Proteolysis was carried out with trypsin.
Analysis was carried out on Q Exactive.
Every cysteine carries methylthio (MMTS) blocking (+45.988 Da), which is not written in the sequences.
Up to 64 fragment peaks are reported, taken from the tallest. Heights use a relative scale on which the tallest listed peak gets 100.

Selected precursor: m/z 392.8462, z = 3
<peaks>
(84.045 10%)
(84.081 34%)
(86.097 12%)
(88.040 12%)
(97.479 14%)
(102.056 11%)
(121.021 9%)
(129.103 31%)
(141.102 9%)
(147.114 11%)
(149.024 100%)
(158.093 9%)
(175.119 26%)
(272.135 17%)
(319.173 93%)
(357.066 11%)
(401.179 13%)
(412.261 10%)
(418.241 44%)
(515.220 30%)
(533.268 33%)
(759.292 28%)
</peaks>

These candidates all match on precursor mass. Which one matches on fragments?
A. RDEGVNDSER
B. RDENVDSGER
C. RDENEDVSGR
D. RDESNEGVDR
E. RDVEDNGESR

Choice C, RDENEDVSGR.

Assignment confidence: 0.99
Matched peaks: 319.173 [y3], 418.241 [y4], 533.268 [y5], 515.220 [b4], 759.292 [b6], 175.119 [y1], 272.135 [b2], 401.179 [b3], 88.040 [imm(D)], 102.056 [imm(E)], 84.045 [imm(E-18)], 158.093 [y1-17]